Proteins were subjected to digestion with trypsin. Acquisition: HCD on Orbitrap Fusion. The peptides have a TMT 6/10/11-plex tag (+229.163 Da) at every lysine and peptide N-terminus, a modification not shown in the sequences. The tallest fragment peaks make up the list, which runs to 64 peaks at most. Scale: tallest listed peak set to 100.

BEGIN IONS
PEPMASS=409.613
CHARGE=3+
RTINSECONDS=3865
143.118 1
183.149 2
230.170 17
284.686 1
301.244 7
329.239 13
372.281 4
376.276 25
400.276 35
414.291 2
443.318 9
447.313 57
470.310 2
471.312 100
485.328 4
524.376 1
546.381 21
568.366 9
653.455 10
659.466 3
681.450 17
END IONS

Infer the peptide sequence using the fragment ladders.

The precursor at m/z 409.613, charge 3+, has a neutral mass of 1225.817 Da.

Reading from the C-terminal end, the y series starts at water plus a proton (19.018):
y1 376.276: +357.258 = K(+229.16)
y2 447.313: +71.037 = A
y3 546.381: +99.068 = V
y4 659.466: +113.085 = L/I
Subtract the last y ion from the whole peptide (MH+): 567.36 = a stretch of undetermined residues

Starting from a proton (1.007), the b series reads from the N-terminus:
b1 329.239: +328.232 = V with the terminal +229.16
b2 400.276: +71.037 = A
b3 471.312: +71.036 = A
b4 568.366: +97.054 = P
b5 681.450: +113.084 = L/I
Between the last b ion and the whole peptide (MH+ - H2O): 527.36 = a stretch of undetermined residues

This spectrum was matched to VAAPLVAK, which has a computed mass of 1225.816 Da. The ladders do not distinguish L from I.

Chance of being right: 99%
Peak assignments: whole tag at 230.17; a1 at 301.24; b1 at 329.24; a2 at 372.28; y1 at 376.28; b2 at 400.28; a3 at 443.32; y2 at 447.31; b3 at 471.31; y3 at 546.38; b4 at 568.37; a5 at 653.46; y4 at 659.47; b5 at 681.45